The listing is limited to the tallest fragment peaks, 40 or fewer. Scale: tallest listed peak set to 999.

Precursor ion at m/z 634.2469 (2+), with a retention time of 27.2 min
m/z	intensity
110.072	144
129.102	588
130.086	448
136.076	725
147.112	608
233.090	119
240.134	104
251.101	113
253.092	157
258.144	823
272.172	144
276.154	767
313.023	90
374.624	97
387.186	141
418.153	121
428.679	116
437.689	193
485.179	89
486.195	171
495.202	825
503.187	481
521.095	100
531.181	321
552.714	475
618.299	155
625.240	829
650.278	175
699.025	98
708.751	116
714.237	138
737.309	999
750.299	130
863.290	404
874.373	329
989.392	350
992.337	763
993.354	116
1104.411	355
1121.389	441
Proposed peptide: YDDHSNMEEK
Posterior probability: 99%
Alternatives: none in contention
Modifications: none
Formula: C51H74N14O22S
Precursor error: -2.4 ppm
Source protein: HAUS augmin-like complex subunit 6 (HAUS6, Q7Z4H7)
Protein positions: 221-230
Neutral mass: 1266.479 Da
Residues the ladder does not order: N6-M7
Ion assignments: y1 = 147.11, y2 = 276.15, y5 = 650.28, y6 = 737.31, y7 = 874.37, y7^2+ = 437.69, y8 = 989.39, y8^2+ = 495.20, y9 = 1104.41, y9^2+ = 552.71, b4 = 531.18, b7 = 863.29, b8 = 992.34, b9 = 1121.39, y1-H2O = 129.10, y1-NH3 = 130.09, y2-H2O = 258.14, y3-H2O = 387.19, y7-H2O^2+ = 428.68, y8-H2O^2+ = 486.20, b6-H2O = 714.24, a2 = 251.10, a4 = 503.19, prec-H2O^2+ = 625.24, DH internal = 253.09, immonium H = 110.07, immonium Y = 136.08

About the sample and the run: Sample organism: Homo sapiens. Fragmentation mode: HCD.